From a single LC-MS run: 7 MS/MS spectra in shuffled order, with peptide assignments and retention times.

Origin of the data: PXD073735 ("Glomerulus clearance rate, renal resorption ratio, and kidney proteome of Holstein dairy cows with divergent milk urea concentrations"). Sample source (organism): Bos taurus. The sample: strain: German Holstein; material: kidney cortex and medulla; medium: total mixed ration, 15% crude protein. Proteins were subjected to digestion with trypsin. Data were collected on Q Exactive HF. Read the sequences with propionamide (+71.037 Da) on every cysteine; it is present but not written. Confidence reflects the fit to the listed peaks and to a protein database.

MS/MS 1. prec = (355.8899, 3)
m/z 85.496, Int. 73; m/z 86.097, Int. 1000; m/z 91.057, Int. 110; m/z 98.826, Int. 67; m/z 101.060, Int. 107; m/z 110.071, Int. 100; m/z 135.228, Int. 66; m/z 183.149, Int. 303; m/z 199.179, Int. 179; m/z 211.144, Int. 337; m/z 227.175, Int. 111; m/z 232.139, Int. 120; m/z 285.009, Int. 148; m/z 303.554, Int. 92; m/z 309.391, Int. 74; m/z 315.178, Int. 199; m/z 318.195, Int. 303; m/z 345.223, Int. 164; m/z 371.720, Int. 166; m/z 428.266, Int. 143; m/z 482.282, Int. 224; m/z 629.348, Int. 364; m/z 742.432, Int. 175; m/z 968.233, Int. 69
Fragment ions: 232.139 = y2 | 345.223 = y3 | 482.282 = y4 | 629.348 = y5 | 315.178 = y5++ | 742.432 = y6 | 371.720 = y6++ | 428.266 = y7++ | 318.195 = y8+++ | 211.144 = b2 | 183.149 = a2 | 199.179 = LI-CO internal | 227.175 = LI internal | 86.097 = imm L/I | 110.071 = imm H
Assignment: LPLIFHLGR, high
tR = 61.7 min

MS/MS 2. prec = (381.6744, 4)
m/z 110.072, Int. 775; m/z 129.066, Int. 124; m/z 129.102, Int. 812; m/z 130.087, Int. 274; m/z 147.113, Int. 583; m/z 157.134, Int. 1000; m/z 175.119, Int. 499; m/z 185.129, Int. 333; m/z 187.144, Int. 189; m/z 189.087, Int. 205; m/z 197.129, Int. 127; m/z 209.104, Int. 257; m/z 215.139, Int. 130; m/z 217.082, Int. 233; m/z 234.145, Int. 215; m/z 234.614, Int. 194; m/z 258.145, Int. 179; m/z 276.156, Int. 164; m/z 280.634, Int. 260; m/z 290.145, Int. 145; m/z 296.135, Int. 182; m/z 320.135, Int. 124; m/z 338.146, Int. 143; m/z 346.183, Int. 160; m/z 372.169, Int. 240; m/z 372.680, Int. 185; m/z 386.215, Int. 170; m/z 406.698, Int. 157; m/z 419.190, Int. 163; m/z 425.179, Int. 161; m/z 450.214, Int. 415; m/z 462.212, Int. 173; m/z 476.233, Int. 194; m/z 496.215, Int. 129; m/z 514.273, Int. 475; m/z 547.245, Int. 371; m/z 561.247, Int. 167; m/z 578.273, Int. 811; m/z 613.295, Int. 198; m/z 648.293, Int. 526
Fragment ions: 147.113 = y1 | 276.156 = y2 | 476.233 = y4 | 613.295 = y5 | 406.698 = y7++ | 296.135 = b3 | 425.179 = b4 | 496.215 = b5 | 129.102 = y1-H2O | 130.087 = y1-NH3 | 258.145 = y2-H2O | 462.212 = y8-H2O++ | 320.135 = AHE-H2O internal | 338.146 = AHE internal | 110.072 = imm H
Assignment: SAHEASEAQHAEEK, high
tR = 8.2 min

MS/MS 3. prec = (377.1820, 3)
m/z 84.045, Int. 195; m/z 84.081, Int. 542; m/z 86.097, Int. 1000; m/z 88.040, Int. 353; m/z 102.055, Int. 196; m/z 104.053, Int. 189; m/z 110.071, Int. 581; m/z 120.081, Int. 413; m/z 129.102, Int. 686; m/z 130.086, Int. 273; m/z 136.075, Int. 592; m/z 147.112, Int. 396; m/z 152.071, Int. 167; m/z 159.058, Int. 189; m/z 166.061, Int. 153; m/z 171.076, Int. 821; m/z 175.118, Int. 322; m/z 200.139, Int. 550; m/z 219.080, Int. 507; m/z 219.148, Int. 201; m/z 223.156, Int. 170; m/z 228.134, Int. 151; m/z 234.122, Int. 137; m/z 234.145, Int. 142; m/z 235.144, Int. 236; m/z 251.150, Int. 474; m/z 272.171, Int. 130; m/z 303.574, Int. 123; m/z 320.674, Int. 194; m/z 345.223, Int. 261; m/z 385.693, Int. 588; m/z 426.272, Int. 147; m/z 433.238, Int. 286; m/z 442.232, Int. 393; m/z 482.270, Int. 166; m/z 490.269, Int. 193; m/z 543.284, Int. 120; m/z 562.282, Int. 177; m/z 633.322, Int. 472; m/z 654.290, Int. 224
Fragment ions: 147.112 = y1 | 234.145 = y2 | 433.238 = y4 | 562.282 = y5 | 633.322 = y6 | 385.693 = y7++ | 442.232 = y8++ | 129.102 = y1-H2O | 130.086 = y1-NH3 | 88.040 = a1 | 219.080 = a2 | 223.156 = LH-CO internal | 251.150 = LH internal | 84.045 = imm E-H2O | 84.081 = imm K-NH3 | 86.097 = imm L/I | 102.055 = imm E | 104.053 = imm M | 110.071 = imm H
Assignment: DMLHAEAQSK, high
tR = 21.4 min

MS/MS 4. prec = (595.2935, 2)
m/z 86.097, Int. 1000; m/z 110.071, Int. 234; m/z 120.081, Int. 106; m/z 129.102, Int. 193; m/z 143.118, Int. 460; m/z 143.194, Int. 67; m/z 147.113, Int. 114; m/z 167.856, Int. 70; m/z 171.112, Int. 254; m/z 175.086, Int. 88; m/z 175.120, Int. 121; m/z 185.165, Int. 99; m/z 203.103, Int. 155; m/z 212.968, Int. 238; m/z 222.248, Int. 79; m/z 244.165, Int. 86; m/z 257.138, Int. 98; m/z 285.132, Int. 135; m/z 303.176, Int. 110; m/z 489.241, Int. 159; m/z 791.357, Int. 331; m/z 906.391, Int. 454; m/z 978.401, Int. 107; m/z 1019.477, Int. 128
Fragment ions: 175.120 = y1 | 303.176 = y2 | 489.241 = y4 | 791.357 = y7 | 906.391 = y8 | 1019.477 = y9 | 171.112 = b2 | 143.118 = a2 | 86.097 = imm L/I
Assignment: GIIDSNTGEQR, high
tR = 27.2 min

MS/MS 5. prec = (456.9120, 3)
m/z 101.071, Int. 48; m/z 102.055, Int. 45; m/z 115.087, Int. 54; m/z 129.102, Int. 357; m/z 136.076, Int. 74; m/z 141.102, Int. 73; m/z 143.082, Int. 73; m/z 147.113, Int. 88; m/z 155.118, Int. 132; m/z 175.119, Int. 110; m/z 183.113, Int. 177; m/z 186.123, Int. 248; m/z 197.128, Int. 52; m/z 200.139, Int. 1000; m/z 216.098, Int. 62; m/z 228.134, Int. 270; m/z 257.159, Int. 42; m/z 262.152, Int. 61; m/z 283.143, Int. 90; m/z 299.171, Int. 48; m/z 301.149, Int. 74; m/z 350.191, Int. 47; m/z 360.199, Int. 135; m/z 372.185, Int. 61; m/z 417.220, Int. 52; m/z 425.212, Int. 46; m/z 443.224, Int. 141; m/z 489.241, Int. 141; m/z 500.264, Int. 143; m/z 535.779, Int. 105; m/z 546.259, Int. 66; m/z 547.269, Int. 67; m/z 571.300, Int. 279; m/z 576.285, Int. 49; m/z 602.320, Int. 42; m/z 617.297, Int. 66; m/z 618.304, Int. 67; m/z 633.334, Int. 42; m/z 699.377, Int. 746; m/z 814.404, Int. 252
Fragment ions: 175.119 = y1 | 360.199 = y3 | 489.241 = y4 | 602.320 = y5 | 699.377 = y6 | 350.191 = y6++ | 814.404 = y7 | 500.264 = y9++ | 535.779 = y10++ | 571.300 = y11++ | 228.134 = b2 | 299.171 = b3 | 200.139 = a2 | 115.087 = AA-CO internal | 143.082 = AA internal | 186.123 = GK internal | 257.159 = AGK internal | 301.149 = GKD internal | 372.185 = AGKD internal | 101.071 = imm Q | 102.055 = imm E
Assignment: NIAAGKDPLEGQR, high
tR = 27.3 min

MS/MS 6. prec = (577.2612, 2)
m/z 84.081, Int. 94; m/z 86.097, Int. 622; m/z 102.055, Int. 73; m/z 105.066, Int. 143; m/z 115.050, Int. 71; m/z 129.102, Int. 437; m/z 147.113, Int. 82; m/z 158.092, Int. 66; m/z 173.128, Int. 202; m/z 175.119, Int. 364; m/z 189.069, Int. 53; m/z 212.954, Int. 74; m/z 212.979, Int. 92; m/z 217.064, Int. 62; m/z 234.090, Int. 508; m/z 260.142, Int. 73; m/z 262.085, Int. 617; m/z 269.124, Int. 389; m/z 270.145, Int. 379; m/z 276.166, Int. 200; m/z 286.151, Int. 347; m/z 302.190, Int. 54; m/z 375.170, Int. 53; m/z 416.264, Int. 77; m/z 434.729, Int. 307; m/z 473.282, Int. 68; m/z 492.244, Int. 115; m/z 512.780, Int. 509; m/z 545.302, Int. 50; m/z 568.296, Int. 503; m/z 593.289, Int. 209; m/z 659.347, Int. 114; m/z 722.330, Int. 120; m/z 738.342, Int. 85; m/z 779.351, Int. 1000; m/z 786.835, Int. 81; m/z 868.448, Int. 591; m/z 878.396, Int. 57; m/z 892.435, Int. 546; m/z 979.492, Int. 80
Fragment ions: 175.119 = y1 | 276.166 = y2 | 492.244 = y4 | 593.289 = y5 | 722.330 = y6 | 779.351 = y7 | 892.435 = y8 | 262.085 = b2 | 375.170 = b3 | 158.092 = y1-NH3 | 234.090 = a2 | 86.097 = imm L/I | 102.055 = imm E
Assignment: SCIGETSETR, high
tR = 15.5 min

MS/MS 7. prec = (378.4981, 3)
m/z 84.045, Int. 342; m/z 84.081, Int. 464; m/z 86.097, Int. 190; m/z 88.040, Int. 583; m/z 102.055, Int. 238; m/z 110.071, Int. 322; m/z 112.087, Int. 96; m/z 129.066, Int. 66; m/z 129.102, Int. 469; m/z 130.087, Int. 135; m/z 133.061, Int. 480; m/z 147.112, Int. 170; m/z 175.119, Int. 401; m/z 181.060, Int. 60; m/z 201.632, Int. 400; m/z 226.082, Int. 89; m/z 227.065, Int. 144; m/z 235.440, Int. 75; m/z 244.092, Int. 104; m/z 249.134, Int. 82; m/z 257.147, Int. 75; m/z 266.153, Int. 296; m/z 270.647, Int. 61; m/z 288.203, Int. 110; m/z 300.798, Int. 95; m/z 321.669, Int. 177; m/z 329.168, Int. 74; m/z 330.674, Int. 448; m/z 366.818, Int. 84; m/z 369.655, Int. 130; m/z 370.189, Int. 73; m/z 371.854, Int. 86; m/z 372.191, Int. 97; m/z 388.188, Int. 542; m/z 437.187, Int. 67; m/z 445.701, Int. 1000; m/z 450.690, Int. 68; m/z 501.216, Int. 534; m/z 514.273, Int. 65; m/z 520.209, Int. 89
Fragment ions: 175.119 = y1 | 201.632 = y3++ | 266.153 = y4++ | 330.674 = y5++ | 388.188 = y6++ | 445.701 = y7++ | 244.092 = b2 | 514.273 = y4-NH3 | 257.147 = y4-H2O++ | 321.669 = y5-H2O++ | 437.187 = y7-NH3++ | 501.216 = y8-NH3++ | 226.082 = b2-H2O | 227.065 = b2-NH3 | 88.040 = a1 | 84.045 = imm E-H2O | 102.055 = imm E | 112.087 = imm R-NH3
Assignment: DQDDEEARR, high
tR = 8.2 min